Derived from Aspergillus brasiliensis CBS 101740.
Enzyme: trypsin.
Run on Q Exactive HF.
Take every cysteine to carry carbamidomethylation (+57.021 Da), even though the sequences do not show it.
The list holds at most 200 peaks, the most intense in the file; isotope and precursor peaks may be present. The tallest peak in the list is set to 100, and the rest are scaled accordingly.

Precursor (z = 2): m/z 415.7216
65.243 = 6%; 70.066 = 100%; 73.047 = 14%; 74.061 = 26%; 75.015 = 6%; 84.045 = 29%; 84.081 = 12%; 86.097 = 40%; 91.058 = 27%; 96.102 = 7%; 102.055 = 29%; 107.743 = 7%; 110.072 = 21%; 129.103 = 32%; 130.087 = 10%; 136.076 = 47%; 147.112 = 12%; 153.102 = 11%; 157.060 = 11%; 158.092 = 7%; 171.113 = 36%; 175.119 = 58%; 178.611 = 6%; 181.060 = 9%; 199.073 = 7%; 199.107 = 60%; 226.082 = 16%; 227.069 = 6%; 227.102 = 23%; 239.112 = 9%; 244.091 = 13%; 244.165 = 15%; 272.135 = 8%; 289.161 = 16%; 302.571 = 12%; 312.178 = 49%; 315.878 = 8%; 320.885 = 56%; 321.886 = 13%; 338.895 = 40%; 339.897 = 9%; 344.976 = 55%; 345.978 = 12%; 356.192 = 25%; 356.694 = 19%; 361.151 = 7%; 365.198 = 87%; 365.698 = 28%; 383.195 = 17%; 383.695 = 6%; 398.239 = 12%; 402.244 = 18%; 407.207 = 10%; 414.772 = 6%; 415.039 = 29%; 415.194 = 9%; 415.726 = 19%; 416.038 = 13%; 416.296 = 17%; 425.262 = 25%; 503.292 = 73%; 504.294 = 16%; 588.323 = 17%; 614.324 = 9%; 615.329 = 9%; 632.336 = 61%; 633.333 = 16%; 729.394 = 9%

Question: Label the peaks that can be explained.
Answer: y1 175.119, y2 289.161, y3 402.244, y4 503.292, y5 632.336, y6 729.394, y6(2+) 365.198, b2 199.107, y1-NH3 158.092, y2-NH3 272.135, y5-H2O 614.324, y6-H2O(2+) 356.192, a1 74.061, a2 171.113, precursor-NH3(2+) 407.207, int PE 227.102, immonium P 70.066, immonium E-H2O 84.045, immonium L/I 86.097, immonium E 102.055, y6-H2O(2+) isotope 356.694, y6(2+) isotope 365.698, y4 isotope 504.294

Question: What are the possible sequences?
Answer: TPETINR
Probability: 99%

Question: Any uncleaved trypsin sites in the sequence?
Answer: Count: 0.